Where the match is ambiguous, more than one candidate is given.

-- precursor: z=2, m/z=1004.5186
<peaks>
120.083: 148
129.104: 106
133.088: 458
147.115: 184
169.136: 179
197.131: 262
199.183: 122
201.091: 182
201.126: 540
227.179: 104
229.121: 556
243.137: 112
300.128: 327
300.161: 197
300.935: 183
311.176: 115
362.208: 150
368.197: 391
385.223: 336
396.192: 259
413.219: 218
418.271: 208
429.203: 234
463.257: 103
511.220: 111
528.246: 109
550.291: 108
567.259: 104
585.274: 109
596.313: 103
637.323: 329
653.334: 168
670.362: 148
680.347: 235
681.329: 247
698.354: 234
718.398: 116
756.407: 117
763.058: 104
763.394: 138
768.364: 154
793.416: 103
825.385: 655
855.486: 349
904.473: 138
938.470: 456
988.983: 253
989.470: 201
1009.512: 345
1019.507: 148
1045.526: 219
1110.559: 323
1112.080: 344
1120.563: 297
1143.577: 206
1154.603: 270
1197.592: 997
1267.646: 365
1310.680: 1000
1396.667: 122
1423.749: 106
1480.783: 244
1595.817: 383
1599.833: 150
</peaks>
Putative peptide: GANGIDGIISTALGMSSTSQK (99%)
Modified residues: none; Theoretical neutral mass: 2006.9943 Da; Intensity explained: 57%; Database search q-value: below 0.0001; Protein's organism: Leuconostoc gelidum; Residues whose order the peaks leave open: G1-I5, S19-Q20
Peak assignments: 129.104 y1-18; 147.115 y1; 199.183 internal-II-28; 201.126 internal-IS; 227.179 internal-II; 229.121 internal-ID; 362.208 y3; 385.223 a5; 396.192 b5-17; 413.219 b5; 463.257 y4; 511.220 b6-17; 528.246 b6; 550.291 y5; 567.259 b7-18; 585.274 b7; 637.323 y6; 670.362 a8; 680.347 b8-18; 681.329 b8-17; 698.354 b8; 768.364 y7; 825.385 y8; 938.470 y9; 1009.512 y10; 1110.559 y11; 1197.592 y12; 1310.680 y13; 1423.749 y14; 1480.783 y15; 1595.817 y16

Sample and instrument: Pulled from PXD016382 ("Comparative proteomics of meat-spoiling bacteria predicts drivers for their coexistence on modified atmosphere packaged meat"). Conditions of this sample: material: bacterial cells; medium: meat simulation medium; time: exponential growth phase. Peptides were produced with trypsin as the protease. Fragment spectra were generated by HCD and measured on Q Exactive HF-X.